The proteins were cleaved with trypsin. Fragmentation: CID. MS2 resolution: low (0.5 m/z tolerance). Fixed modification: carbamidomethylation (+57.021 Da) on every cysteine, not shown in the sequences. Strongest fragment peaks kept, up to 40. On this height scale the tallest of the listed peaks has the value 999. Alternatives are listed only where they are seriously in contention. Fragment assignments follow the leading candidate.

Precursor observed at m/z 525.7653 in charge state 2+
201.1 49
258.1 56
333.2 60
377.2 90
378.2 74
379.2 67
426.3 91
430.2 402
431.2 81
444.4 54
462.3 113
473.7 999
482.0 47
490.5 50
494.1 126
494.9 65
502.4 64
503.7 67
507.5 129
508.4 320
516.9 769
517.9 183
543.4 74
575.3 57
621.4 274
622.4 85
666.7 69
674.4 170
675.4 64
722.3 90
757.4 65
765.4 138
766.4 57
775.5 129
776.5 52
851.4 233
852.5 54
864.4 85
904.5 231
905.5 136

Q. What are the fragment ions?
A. y2-H2O+ = 258.1, y3+ = 377.2, b4+ = 430.2, b4+ isotope = 431.2, y4+ = 508.4, precursor-H2O++ = 516.9, b5+ = 543.4, y5+ = 621.4, y5+ isotope = 622.4, b6+ = 674.4, b6+ isotope = 675.4, b7-H2O+ = 757.4, b7+ = 775.5, b7+ isotope = 776.5, b8+ = 904.5, b8+ isotope = 905.5

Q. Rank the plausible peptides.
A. RSADLMTEK [99%]

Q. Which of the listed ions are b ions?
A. b4, b5, b6, b7 and b8.